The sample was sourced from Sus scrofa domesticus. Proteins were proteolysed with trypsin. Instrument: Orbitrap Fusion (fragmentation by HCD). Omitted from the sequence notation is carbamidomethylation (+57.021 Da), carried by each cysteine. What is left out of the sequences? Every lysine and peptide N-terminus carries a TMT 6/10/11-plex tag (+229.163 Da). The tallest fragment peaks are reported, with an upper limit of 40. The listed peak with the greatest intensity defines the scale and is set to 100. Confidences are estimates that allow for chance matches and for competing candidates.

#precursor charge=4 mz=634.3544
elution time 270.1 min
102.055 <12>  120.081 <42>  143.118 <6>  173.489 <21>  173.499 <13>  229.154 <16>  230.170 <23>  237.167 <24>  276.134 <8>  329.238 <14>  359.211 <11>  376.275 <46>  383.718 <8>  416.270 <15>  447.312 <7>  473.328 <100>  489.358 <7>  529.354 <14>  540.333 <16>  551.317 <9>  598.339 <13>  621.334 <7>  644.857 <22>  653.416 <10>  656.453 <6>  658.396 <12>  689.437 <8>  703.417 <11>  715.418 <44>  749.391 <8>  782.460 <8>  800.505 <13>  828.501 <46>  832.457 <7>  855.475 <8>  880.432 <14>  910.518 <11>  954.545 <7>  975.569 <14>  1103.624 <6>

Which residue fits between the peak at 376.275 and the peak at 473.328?
Measured gap 97.053 versus residue mass 97.053: a match to proline (P).

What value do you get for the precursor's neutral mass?
The expression (m/z − 1.00728) × 4 evaluates to 2533.388 Da.

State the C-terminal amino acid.
Lysine, written K.

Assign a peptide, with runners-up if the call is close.
SVIEGLFQQGLMGIETEPK
Match probability: 99%

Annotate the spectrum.
imm(E) 102.055 | imm(F) 120.081 | whole tag 230.170 | y2²⁺ 237.167 | internal FQ 276.134 | y1 376.275 | b2 416.270 | y2 473.328 | b3 529.354 | b4 658.396 | y4 703.417 | b5 715.418 | a6 800.505 | b6 828.501 | y5 832.457 | b7 975.569 | b8 1103.624

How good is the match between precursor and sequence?
Taking 634.3540 as the calculated m/z, the error equals +0.7 ppm.

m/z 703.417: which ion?
The peak at m/z 703.417 is y4: the last 4 residues (TEPK), charge 1+.